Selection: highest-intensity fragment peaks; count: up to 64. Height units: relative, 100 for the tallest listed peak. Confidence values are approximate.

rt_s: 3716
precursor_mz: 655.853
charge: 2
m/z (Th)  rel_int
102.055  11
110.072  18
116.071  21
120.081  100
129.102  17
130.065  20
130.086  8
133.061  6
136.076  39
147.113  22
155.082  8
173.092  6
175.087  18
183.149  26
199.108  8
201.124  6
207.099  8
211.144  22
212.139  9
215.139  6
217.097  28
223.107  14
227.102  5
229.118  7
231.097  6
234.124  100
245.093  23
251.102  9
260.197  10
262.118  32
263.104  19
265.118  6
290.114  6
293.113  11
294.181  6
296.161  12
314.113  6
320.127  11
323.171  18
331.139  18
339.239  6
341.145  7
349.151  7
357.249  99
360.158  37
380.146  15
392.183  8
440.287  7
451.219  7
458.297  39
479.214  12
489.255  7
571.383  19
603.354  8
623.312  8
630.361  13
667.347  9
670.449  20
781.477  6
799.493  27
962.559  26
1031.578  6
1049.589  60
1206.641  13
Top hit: NFSYEVLTPLK, firm
Modifications: none; Explained intensity: 71%; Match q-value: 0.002; From protein: Amelogenin, X isoform (AMELX, Q99217); Position in protein: 30-40; Taxon: Homo sapiens; Measured neutral mass: 1309.691 Da
Fragment matches: 102.055 Imm-E, 120.081 Imm-F, 129.102 y1-H2O+, 130.086 y1-NH3+, 136.076 Imm-Y, 147.113 y1+, 183.149 PL-CO internal, 199.108 TP internal, 201.124 EV-CO internal, 211.144 PL internal, 215.139 LT internal, 223.107 SY-CO internal, 229.118 EV internal, 234.124 a2+, 245.093 b2-NH3+, 251.102 SY internal, 260.197 y2+, 262.118 b2+, 265.118 YE-CO internal, 293.113 YE internal, 331.139 b3-H2O+, 339.239 y3-H2O+, 349.151 b3+, 357.249 y3+, 380.146 SYE internal, 392.183 YEV internal, 440.287 y4-H2O+, 458.297 y4+, 479.214 SYEV internal, 571.383 y5+, 670.449 y6+, 781.477 y7-H2O+, 799.493 y7+, 962.559 y8+, 1031.578 y9-H2O+, 1049.589 y9+

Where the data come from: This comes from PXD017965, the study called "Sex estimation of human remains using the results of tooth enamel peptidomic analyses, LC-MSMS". Derived from Homo sapiens. Peptides analyzed as is, no protease digest. Analysis was carried out on Q Exactive.